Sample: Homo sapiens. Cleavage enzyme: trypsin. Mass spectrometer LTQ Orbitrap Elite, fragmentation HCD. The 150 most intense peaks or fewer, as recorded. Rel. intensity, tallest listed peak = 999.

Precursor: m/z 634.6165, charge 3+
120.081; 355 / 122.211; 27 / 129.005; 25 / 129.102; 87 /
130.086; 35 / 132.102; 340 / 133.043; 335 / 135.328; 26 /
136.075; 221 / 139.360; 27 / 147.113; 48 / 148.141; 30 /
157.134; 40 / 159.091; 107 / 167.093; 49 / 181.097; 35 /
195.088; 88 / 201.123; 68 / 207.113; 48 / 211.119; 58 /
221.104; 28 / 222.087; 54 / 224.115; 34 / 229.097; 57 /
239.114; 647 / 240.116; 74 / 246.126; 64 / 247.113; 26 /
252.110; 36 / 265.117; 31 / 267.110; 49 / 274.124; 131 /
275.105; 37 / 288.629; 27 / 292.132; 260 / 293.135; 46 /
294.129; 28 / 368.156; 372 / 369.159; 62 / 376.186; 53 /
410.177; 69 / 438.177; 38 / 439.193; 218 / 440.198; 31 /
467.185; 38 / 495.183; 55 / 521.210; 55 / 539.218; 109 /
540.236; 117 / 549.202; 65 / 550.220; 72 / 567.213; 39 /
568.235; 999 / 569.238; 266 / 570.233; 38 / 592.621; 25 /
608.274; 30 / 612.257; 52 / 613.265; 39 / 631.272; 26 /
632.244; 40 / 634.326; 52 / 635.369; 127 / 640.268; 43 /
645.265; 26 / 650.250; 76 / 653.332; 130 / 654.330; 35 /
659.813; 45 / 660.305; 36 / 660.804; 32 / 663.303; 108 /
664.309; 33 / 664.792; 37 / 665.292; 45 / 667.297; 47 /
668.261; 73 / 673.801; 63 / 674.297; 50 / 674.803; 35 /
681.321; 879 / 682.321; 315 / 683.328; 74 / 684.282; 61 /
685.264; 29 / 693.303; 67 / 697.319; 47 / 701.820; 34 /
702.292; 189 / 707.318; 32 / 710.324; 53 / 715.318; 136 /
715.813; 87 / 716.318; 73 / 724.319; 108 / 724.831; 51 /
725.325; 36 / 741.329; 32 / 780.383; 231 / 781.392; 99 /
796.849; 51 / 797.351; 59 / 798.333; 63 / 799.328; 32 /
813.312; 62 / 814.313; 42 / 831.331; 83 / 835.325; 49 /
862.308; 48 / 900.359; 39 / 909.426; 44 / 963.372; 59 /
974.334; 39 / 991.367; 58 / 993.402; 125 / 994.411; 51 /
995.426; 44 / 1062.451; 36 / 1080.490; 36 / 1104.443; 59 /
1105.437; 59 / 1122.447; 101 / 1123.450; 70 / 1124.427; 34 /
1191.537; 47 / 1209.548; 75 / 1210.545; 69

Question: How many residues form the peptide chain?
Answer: It has 16 residues.

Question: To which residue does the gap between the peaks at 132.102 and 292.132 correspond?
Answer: For a gap of 160.030, the match is cysteine (C) with carbamidomethylation, with residue mass 160.031.

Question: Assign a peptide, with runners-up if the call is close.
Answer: THEAEIVEGENHTYC[Carbamidomethyl]I
Estimated confidence: 0.99
Also possible: -

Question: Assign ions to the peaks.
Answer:
mz,ion
132.102,y1
133.043,immonium C(cam)
136.075,immonium Y
211.119,a2
221.104,b2-H2O
224.115,int NH-CO
239.114,b2
240.116,b2 iso1
252.110,int NH
265.117,int TY
267.110,int HE
274.124,y2-H2O
292.132,y2
293.135,y2 iso1
368.156,b3
369.159,b3 iso1
439.193,b4
440.198,b4 iso1
467.185,int HEAE
540.236,a5
550.220,b5-H2O
568.235,b5
569.238,b5 iso1
663.303,b6-H2O
664.309,b6-H2O iso1
664.792,b12-H2O²⁺
665.292,b12-NH3²⁺
673.801,b12²⁺
674.297,b12²⁺ iso1
674.803,b12²⁺ iso2
681.321,b6
682.321,b6 iso1
683.328,b6 iso2
693.303,y5
715.318,b13-H2O²⁺
715.813,b13-H2O²⁺ iso1
716.318,b13-H2O²⁺ iso2
724.319,b13²⁺
780.383,b7
781.392,b7 iso1
796.849,b14-H2O²⁺
797.351,b14-NH3²⁺
909.426,b8
993.402,y8
994.411,y8 iso1
1104.443,y9-H2O
1105.437,y9-NH3
1122.447,y9
1123.450,y9 iso1
1191.537,b11-H2O
1209.548,b11
1210.545,b11 iso1

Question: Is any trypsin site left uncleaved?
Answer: Zero.